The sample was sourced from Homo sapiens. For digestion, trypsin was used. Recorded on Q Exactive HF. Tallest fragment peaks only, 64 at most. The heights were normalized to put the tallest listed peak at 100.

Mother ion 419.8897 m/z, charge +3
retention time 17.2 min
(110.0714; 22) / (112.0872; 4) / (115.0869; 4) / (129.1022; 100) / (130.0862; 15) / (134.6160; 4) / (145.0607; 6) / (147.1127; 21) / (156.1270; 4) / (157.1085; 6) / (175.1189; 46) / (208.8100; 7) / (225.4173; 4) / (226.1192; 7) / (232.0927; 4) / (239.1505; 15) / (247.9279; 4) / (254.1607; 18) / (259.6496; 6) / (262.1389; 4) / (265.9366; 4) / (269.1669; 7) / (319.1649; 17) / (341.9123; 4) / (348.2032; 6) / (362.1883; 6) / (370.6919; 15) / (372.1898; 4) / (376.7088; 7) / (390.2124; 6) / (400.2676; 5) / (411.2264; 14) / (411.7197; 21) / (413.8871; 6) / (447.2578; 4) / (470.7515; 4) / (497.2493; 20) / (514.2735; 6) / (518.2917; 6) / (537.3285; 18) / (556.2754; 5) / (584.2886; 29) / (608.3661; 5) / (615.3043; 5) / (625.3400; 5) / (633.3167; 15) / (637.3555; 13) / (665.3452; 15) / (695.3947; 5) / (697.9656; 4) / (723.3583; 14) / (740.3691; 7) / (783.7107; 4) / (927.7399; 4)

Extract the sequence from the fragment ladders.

The neutral mass of the precursor (m/z 419.8897, 3+) is 1256.647 Da.

From the C-terminus, the y series, with water plus one proton (19.018) as its origin:
y1 147.1127: +128.0949 = K
y2 262.1389: +115.0262 = D
y3 319.1649: +57.0260 = G
y4 447.2578: +128.0929 = K
y5 518.2917: +71.0339 = A
y6 633.3167: +115.0250 = D
From the last y ion up to MH+: 624.34 = an unresolved gap

Beginning at a proton (1.007), read the b ions from the N-terminus:
b2 254.1607: +253.1534 = a gap, perhaps P + R
b4 497.2493: +243.0886 = a gap, perhaps D + Q, or E + N, or G + W
b5 625.3400: +128.0907 = K
b6 740.3691: +115.0291 = D

From these steps alone: {253.1534}{243.0886}KDAKGDK.

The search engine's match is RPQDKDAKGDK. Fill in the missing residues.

The gap of 253.1534 is RP, calculated 253.154.
The gap of 243.0886 is QD, calculated 243.086.
Its calculated mass is 1256.647 Da, and the precursor gives 1256.647.

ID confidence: very high, 99%
Annotated peaks:
147.11: y1
262.14: y2
319.16: y3
447.26: y4
518.29: y5
259.65: y5++
633.32: y6
254.16: b2
497.25: b4
625.34: b5
740.37: b6
370.69: b6++
556.28: b10++
129.10: y1-H2O
130.09: y1-NH3
615.30: y6-H2O
413.89: p-H2O+++
372.19: QDK internal
112.09: imm R-NH3